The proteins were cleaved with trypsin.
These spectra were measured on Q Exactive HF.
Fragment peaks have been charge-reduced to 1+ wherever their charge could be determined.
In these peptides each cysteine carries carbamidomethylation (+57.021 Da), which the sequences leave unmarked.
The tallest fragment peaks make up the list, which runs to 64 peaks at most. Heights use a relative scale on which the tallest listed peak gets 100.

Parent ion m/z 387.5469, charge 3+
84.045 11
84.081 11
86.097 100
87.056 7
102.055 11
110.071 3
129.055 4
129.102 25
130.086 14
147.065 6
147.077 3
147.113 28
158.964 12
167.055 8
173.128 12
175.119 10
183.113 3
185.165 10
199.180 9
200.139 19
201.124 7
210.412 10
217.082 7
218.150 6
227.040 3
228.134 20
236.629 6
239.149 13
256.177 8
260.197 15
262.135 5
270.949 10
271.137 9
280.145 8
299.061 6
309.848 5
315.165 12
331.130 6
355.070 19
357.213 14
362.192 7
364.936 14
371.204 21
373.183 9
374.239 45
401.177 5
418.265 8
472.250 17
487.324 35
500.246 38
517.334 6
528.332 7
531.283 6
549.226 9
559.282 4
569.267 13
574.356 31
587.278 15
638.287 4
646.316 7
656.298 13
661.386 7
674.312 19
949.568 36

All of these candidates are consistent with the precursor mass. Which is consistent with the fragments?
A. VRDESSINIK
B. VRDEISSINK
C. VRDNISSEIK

Option A. b and y ions matched: 12 for A, 7 for B and 5 for C.

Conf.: 0.99
Fragment annotation: 147.113 -> y1; 260.197 -> y2; 374.239 -> y3; 487.324 -> y4; 574.356 -> y5; 661.386 -> y6; 531.283 -> y9++; 256.177 -> b2; 371.204 -> b3; 500.246 -> b4; 587.278 -> b5; 674.312 -> b6; 129.102 -> y1-H2O; 130.086 -> y1-NH3; 357.213 -> y3-NH3; 239.149 -> b2-NH3; 569.267 -> b5-H2O; 656.298 -> b6-H2O; 472.250 -> a4; 559.282 -> a5; 646.316 -> a6; 173.128 -> int(SI-CO); 183.113 -> int(SI-H2O); 200.139 -> int(IN-CO); 201.124 -> int(SI); 217.082 -> int(ES); 228.134 -> int(IN); 315.165 -> int(SIN); 401.177 -> int(RDE); 84.045 -> imm. E-H2O; 84.081 -> imm. K-NH3; 86.097 -> imm. L/I; 87.056 -> imm. N; 102.055 -> imm. E